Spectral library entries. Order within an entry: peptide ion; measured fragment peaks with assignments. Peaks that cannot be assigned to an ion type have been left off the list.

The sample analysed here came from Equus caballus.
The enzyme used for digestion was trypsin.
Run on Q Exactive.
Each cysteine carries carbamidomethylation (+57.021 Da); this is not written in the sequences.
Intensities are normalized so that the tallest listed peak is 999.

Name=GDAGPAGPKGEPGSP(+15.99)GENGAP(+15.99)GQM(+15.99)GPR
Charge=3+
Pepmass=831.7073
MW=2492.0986
MZ  int  ion
101.071  32  imm(Q)
102.055  32  imm(E)
175.119  38  y_1
224.103  40  int. PGS-H2O
226.082  46  b_3-H2O
226.119  66  int. AGP
242.114  167  int. PGS
255.146  27  y_2-NH3
283.104  29  b_4-H2O
283.177  56  int. GPK
284.124  53  int. GEP
299.135  73  int. P(+15.99)GQ
300.119  241  int. P(+15.99)GE
301.115  33  b_4
329.193  72  y_3
341.145  36  int. DAGP
380.157  29  b_5-H2O
398.168  32  b_5
412.223  36  int. PKGE
414.162  88  int. P(+15.99)GEN
451.265  25  int. PAGPK
471.184  71  int. P(+15.99)GENG
476.229  27  y_4
508.288  28  int. PAGPKG
526.229  30  b_7
542.222  28  int. P(+15.99)GENGA
597.310  59  y_6-CH4SO
661.309  60  y_6
710.358  708  y_7-CH4SO
774.357  999  y_7
781.396  62  y_8-CH4SO
808.396  34  b_10
838.417  132  y_9-CH4SO
845.396  50  y_8
902.416  135  y_9
909.444  40  a_11
937.437  231  b_11
952.460  111  y_10-CH4SO
1016.459  83  y_10
1081.501  25  y_11-CH4SO
1091.512  39  b_13
1138.525  44  y_12-CH4SO
1160.535  74  b_14-H2O
1178.543  135  b_14
1202.525  29  y_12
1251.569  101  y_13-CH4SO
1298.544  38  y_13-NH3
1315.571  111  y_13
Probability: 90%